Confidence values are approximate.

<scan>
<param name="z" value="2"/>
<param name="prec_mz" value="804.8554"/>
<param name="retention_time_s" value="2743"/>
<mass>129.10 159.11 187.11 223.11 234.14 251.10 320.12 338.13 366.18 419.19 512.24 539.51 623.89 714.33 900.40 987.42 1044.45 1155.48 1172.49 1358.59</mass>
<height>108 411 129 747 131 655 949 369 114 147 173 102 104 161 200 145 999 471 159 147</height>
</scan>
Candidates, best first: {"SYSVQGSGETTYDSK": "almost certain, 99%"}
PTMs: none
Chemical formula: C67H101N17O29
Matched intensity: 95%
Precursor neutral mass: 1607.696 Da
Peaks accounted for: y1-H2O (129.10), internal-SV-CO (159.11), internal-SV (187.11), a2 (223.11), y2 (234.14), b2 (251.10), b3-H2O (320.12), b3 (338.13), b4-H2O (419.19), y4 (512.24), y6 (714.33), y8 (900.40), y9 (987.42), y10 (1044.45), y11-NH3 (1155.48), y11 (1172.49), y13 (1358.59)

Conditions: Cleaved with trypsin. Acquired on Q Exactive Plus.